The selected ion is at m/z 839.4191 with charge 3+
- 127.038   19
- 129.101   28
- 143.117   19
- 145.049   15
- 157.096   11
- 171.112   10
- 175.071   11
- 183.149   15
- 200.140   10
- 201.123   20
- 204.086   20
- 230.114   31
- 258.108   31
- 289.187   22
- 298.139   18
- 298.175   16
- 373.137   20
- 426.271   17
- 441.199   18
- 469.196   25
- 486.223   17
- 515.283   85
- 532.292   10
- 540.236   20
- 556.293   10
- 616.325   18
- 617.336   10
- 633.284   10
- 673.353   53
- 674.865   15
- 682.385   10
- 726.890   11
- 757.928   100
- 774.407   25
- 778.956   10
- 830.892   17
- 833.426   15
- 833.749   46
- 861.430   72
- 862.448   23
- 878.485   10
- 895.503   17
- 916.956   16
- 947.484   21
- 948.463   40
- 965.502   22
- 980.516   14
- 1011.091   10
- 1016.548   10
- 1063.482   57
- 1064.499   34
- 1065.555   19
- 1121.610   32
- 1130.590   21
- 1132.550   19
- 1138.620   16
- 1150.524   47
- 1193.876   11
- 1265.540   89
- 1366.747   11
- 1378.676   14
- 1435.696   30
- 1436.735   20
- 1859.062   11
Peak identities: y(3) (289.187), y(5) (515.283), y(6) (616.325), y(7) (673.353), y(8) (774.407), y(9) (861.430), y(10) (948.463), y(11) (1063.482), y(12) (1150.524), y(13) (1265.540), y(13)^2+ (633.284), y(20)^2+ (980.516), b(2) (258.108), b(3) (373.137), b(4) (486.223), b(8) (895.503), b(11) (1138.620), b(13) (1366.747), y(1)-H2O (129.101), y(2)-H2O (200.140), y(2)-NH3 (201.123), b(4)-NH3 (469.196), b(5)-NH3 (540.236), b(9)-NH3 (965.502), b(10)-H2O^2+ (532.292), b(12)-H2O^2+ (617.336), b(13)-H2O^2+ (674.865), b(14)-NH3 (1436.735), a(2) (230.114), precursor-H2O^3+ (833.426), precursor-NH3^3+ (833.749), internal GL-CO (143.117), internal VG (157.096), internal GL (171.112), internal SS (175.071), internal PEA (298.139), internal PLS (298.175), internal KPLS (426.271)
Potential peptides:
1. QEDLAKPLSVGLDSN[Deamidated]SSTGTPEAAK (secure)
Modified residues: deamidation on N15; Molecular formula: C105H174N28O43; Organism: Homo sapiens; Order not fixed by the main ion series: Q1-E2, K6-L8, S9-G11, P21-E22, A23-K25

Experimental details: Taxon: Homo sapiens. The protein sample was treated with trypsin for digestion. How were the ions fragmented? By HCD.